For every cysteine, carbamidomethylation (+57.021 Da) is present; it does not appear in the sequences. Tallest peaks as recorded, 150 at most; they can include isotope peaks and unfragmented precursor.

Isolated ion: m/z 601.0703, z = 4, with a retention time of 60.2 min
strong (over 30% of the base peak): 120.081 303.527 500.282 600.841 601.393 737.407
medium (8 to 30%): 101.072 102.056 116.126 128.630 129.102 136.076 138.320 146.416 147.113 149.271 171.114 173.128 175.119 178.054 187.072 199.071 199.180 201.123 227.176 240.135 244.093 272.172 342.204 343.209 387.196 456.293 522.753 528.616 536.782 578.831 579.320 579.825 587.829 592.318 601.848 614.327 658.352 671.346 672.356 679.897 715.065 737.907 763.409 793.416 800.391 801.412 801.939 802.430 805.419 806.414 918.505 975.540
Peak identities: 101.07 -> immonium Q; 102.06 -> immonium E; 120.08 -> immonium F; 175.12 -> y1; 187.07 -> internal GE; 244.09 -> internal QD; 272.17 -> y2; 343.21 -> y3; 387.20 -> b3; 456.29 -> y4; 500.28 -> b4; 578.83 -> y10-H2O 2+; 579.32 -> y10-NH3 2+; 579.83 -> y10-NH3 2+ isotope; 587.83 -> y10 2+; 614.33 -> b5; 658.35 -> y6; 671.35 -> b6; 672.36 -> b6 isotope; 679.90 -> y12 2+; 737.41 -> y13 2+; 737.91 -> y13 2+ isotope; 800.39 -> b7; 805.42 -> y7; 918.51 -> y8
Best candidate: RETLNGEQDAIQKLFSDLAPR (very strong)
Chemical formula: C103H169N31O35; Monoisotopic mass: 2400.2397 Da; Precursor mass error: +5.1 ppm; Cleavages seen: 15 of 20; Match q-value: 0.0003; Neutral mass: 2400.252 Da

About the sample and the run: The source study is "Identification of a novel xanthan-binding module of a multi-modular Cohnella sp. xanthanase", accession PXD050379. This sample is of Cohnella sp. origin. The sample: strain: 56 VKM B-36720; genome: JAZDQE000000000; material: culture supernatant (secretome); extract: in-gel tryptic digest. Protease: trypsin. Measured on Q Exactive HF (HCD).